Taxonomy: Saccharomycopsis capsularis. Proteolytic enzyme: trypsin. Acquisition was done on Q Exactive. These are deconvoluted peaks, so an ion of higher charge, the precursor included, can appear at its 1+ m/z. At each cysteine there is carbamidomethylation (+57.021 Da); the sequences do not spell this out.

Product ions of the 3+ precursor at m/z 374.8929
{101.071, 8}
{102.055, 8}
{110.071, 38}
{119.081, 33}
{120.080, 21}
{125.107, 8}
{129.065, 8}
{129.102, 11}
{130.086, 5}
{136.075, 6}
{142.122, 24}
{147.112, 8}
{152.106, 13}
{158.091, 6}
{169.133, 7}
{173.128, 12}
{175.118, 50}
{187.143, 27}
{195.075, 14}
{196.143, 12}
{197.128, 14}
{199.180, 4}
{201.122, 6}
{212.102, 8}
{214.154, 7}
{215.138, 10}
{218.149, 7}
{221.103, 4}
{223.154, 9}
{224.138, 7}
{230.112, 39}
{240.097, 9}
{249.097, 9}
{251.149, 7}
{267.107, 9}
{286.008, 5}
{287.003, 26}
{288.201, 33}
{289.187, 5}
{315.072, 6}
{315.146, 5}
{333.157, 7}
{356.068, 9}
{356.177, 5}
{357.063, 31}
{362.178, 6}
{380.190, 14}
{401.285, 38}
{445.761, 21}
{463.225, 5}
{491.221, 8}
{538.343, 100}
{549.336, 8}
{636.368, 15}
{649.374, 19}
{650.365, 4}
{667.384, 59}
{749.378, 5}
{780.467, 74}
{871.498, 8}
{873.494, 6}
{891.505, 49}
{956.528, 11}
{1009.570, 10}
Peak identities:
175.118 → y1
288.201 → y2
401.285 → y3
538.343 → y4
667.384 → y5
780.467 → y6
1009.570 → y8
215.138 → b2
158.091 → y1-17
649.374 → y5-18
650.365 → y5-17
891.505 → y7-17
445.761 → y7-18^2
197.128 → b2-18
187.143 → a2
212.102 → int TQ-18
223.154 → int HI-28
230.112 → int TQ
249.097 → int EH-18
251.149 → int HI
267.107 → int EH
362.178 → int LEH-18
380.190 → int LEH
101.071 → immonium Q
102.055 → immonium E
110.071 → immonium H
Call: LTQLEHILR (very strong)
Modified residues: none; Formula: C50H87N15O14; Intensity explained: 63%; Protein: DNA topoisomerase 2 (DASC09_022900, A0AAV5QKC6); Neutral mass: 1121.657 Da; Order not fixed by the main ion series: none